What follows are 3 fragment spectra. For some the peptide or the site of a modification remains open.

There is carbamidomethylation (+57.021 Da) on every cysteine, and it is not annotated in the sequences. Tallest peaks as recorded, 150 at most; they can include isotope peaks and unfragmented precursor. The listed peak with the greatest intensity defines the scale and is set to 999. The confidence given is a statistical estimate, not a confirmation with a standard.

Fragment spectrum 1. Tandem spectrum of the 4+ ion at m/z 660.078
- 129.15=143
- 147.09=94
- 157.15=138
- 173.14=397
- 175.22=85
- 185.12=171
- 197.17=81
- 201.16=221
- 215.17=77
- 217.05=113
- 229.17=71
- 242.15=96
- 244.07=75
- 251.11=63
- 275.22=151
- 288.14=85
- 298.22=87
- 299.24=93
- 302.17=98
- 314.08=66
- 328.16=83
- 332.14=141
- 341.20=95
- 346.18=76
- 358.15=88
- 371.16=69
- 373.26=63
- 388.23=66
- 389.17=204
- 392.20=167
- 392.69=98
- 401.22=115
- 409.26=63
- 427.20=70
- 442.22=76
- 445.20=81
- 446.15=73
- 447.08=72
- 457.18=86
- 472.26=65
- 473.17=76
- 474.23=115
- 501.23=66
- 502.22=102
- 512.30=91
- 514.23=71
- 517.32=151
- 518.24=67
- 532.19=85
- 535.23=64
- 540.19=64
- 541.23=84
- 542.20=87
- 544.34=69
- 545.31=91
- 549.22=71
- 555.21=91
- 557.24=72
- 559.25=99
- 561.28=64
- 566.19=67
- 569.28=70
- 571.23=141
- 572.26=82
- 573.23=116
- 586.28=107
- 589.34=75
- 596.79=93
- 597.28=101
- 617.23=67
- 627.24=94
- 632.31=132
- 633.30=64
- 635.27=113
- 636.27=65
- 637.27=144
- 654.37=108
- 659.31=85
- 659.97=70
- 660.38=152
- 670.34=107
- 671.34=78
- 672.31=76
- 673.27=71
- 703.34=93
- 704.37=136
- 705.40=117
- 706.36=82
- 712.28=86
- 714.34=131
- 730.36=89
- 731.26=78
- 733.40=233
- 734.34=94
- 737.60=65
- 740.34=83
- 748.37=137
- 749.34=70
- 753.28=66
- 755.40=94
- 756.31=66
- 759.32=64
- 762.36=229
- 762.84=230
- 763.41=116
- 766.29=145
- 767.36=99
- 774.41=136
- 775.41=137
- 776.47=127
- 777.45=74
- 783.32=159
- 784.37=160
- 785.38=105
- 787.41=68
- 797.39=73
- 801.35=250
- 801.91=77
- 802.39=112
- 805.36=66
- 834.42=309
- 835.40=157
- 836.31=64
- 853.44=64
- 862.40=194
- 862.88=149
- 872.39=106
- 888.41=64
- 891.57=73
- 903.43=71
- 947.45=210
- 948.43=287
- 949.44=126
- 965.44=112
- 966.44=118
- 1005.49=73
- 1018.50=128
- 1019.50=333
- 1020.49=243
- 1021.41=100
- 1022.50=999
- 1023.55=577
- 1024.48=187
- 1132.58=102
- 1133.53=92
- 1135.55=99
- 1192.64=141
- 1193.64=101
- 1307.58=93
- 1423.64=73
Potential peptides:
#1 IDKDNQSISITDN(+0.98)GIGMTTDEIKK (more likely than not, 80%)
Measured neutral mass: 2636.283 Da
Annotated peaks: 147.09 (y1) | 275.22 (y2) | 388.23 (y3) | 517.32 (y4) | 632.31 (y5) | 733.40 (y6) | 834.42 (y7) | 965.44 (y8) | 1022.50 (y9) | 1135.55 (y10) | 1192.64 (y11) | 1307.58 (y12) | 654.37 (y12++) | 712.28 (y13++) | 762.84 (y14++) | 862.40 (y16++) | 229.17 (b2) | 472.26 (b4) | 586.28 (b5) | 714.34 (b6) | 801.35 (b7) | 401.22 (b7++) | 501.23 (b9++) | 947.45 (y8-H2O) | 948.43 (y8-NH3) | 1005.49 (y9-NH3) | 853.44 (y16-H2O++) | 569.28 (b5-NH3) | 783.32 (b7-H2O) | 784.37 (b7-NH3) | 518.24 (y4 isotope) | 633.30 (y5 isotope) | 734.34 (y6 isotope) | 785.38 (b7-NH3 isotope) | 835.40 (y7 isotope) | 949.44 (y8-NH3 isotope) | 1023.55 (y9 isotope) | 1193.64 (y11 isotope)

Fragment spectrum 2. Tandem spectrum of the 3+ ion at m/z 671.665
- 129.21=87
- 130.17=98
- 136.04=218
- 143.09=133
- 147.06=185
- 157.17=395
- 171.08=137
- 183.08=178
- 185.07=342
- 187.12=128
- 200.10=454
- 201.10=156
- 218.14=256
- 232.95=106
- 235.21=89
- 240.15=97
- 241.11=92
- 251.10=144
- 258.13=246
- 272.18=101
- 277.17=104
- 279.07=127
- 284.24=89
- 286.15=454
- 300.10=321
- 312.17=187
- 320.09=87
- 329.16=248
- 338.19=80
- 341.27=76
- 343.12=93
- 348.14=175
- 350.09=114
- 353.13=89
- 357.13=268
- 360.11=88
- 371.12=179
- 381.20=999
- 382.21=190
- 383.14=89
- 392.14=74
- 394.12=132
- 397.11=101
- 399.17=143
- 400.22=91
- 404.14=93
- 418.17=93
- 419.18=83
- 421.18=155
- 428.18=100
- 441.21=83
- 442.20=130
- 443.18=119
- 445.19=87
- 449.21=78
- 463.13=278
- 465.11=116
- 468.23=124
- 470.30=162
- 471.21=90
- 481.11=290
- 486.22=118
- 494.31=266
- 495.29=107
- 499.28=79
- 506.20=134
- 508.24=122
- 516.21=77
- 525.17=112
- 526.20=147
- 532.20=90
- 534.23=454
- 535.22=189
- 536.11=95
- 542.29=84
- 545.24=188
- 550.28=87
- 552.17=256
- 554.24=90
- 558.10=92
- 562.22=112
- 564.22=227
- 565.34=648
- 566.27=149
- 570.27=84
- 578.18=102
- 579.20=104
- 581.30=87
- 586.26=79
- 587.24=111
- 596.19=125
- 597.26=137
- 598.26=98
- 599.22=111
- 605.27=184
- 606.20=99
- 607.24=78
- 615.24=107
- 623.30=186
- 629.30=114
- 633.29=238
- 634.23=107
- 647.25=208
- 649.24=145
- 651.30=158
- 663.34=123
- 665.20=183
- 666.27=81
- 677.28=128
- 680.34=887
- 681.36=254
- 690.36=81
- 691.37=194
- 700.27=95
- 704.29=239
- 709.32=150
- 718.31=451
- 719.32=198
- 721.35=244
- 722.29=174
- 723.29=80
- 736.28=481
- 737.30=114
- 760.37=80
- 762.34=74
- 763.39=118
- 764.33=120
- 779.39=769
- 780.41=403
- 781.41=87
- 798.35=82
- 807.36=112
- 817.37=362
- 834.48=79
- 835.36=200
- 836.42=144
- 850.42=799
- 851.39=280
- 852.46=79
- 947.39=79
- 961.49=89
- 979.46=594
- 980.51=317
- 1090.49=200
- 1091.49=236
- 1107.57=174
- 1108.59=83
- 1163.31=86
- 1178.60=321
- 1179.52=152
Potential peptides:
#1 LASN(+0.98)YDAVAQEAVDAIYAK (highly likely, 95%)
Bond coverage: 16 of 18
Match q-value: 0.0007
Species: Trichodesmium erythraeum
Measured neutral mass: 2011.973 Da
Residues the ladder does not order: L1-A2, N4-Y5
Annotated peaks: 147.06 (y1) | 218.14 (y2) | 381.20 (y3) | 494.31 (y4) | 565.34 (y5) | 680.34 (y6) | 779.39 (y7) | 850.42 (y8) | 979.46 (y9) | 1107.57 (y10) | 554.24 (y10++) | 1178.60 (y11) | 185.07 (b2) | 272.18 (b3) | 550.28 (b5) | 665.20 (b6) | 736.28 (b7) | 835.36 (b8) | 760.37 (b15++) | 200.10 (y2-H2O) | 663.34 (y6-NH3) | 762.34 (y7-NH3) | 532.20 (b5-H2O) | 647.25 (b6-H2O) | 718.31 (b7-H2O) | 157.17 (a2) | 817.37 (b16++ or b8-H2O) | 136.04 (immonium Y) | 382.21 (y3 isotope) | 495.29 (y4 isotope) | 566.27 (y5 isotope) | 666.27 (b6 isotope) | 681.36 (y6 isotope) | 737.30 (b7 isotope) | 780.41 (y7 isotope) | 851.39 (y8 isotope) | 980.51 (y9 isotope) | 1108.59 (y10 isotope) | 1179.52 (y11 isotope)

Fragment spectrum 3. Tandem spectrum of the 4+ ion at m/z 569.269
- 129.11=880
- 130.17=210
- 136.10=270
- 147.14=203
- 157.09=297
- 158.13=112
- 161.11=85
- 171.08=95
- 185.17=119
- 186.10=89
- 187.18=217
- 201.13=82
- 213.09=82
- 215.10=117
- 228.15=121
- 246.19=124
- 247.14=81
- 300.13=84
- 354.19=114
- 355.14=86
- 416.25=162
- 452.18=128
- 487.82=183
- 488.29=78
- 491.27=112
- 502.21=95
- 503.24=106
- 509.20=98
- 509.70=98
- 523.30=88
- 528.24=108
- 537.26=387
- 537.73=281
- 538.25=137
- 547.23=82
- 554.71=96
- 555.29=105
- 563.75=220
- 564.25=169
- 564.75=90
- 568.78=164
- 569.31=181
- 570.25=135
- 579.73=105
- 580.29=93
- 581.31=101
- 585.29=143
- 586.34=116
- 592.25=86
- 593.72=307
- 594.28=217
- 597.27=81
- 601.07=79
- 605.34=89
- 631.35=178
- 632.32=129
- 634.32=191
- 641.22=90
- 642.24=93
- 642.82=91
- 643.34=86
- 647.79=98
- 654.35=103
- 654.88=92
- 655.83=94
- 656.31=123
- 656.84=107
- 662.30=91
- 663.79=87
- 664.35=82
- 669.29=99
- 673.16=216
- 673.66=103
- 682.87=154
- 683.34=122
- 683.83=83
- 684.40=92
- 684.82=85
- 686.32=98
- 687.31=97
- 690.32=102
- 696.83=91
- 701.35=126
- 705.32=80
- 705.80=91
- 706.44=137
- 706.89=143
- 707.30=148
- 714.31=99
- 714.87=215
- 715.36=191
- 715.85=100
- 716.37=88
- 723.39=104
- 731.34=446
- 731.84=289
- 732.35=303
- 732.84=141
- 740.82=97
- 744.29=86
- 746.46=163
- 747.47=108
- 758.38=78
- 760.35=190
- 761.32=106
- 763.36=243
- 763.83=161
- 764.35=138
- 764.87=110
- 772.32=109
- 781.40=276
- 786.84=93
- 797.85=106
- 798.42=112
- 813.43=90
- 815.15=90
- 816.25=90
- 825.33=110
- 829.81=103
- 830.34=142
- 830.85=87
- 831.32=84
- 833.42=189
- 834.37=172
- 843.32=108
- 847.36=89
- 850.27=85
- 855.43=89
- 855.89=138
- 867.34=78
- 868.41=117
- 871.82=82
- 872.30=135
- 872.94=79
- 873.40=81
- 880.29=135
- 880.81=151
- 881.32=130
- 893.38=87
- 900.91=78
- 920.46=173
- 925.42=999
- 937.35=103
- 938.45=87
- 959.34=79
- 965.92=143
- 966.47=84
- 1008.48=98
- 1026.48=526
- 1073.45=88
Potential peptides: no reliable match
Measured neutral mass: 2273.047 Da

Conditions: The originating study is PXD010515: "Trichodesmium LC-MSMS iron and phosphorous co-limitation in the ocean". Derived from Trichodesmium erythraeum IMS101. Experimental condition: strain: IMS101. Digestion: trypsin. Data acquired on Orbitrap Fusion. Fragments were measured at unit resolution, so match them within 0.5 m/z.